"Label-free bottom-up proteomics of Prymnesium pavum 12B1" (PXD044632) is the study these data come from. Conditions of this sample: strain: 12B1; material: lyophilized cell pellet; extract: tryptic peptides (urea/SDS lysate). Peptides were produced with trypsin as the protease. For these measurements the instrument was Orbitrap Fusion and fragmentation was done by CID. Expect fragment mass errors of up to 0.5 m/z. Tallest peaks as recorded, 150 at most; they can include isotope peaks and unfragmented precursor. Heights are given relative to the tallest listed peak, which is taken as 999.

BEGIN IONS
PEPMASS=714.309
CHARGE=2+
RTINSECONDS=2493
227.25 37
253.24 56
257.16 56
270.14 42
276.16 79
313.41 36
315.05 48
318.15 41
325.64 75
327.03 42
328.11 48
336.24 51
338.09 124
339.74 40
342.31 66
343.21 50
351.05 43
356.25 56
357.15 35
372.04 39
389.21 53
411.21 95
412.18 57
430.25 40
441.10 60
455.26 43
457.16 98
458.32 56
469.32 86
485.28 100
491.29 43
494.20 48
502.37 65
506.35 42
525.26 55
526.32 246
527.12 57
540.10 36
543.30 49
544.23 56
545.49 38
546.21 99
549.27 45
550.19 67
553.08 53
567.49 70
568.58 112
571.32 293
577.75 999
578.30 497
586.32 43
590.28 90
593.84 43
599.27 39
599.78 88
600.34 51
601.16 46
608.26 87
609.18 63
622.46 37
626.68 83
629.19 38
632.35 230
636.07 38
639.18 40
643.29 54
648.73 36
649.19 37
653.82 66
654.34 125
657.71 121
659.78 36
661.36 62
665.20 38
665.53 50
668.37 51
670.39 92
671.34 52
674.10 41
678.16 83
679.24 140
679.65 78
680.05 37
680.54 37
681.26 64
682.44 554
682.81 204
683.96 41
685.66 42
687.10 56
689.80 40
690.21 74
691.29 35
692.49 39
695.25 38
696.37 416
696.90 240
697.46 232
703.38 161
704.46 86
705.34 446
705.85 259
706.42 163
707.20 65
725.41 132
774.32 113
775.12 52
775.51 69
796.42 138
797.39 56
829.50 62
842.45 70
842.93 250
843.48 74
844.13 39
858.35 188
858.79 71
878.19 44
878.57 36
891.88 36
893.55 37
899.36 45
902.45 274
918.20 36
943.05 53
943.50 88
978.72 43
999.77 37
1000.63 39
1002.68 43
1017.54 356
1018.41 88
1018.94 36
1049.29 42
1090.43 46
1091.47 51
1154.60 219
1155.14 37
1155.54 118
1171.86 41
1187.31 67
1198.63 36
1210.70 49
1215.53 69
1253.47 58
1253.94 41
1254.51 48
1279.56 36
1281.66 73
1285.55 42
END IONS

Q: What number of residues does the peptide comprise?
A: Length: 11 residues.

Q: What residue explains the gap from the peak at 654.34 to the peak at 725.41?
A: Peak-to-peak difference 71.07; matches alanine (A), residue mass 71.04.

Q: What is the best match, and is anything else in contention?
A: LC(+57.02)HDQAAFM(+15.99)YR
Estimated confidence: 99%
Also possible: -

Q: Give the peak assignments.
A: 411.21 is b3, 485.28 is y3, 526.32 is b4, 527.12 is b4+i, 577.75 is y9^2, 632.35 is y4, 654.34 is b5, 703.38 is y5, 704.46 is y5+i, 705.34 is prec-H2O^2, 725.41 is b6, 774.32 is y6, 796.42 is b7, 797.39 is b7+i, 902.45 is y7, 943.50 is b8, 1017.54 is y8, 1018.41 is y8+i, 1090.43 is b9, 1154.60 is y9

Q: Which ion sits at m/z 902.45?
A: m/z 902.45, ion y7, the last 7 residues (QAAFMYR), charge 1+.

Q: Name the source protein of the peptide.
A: ShKT domain-containing protein (AB1Y20_023137, A0AB34JDI6), residues 228 to 238.

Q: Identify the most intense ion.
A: m/z 577.75 represents y9^2, namely the last 9 residues (HDQAAFMYR), charge 2+.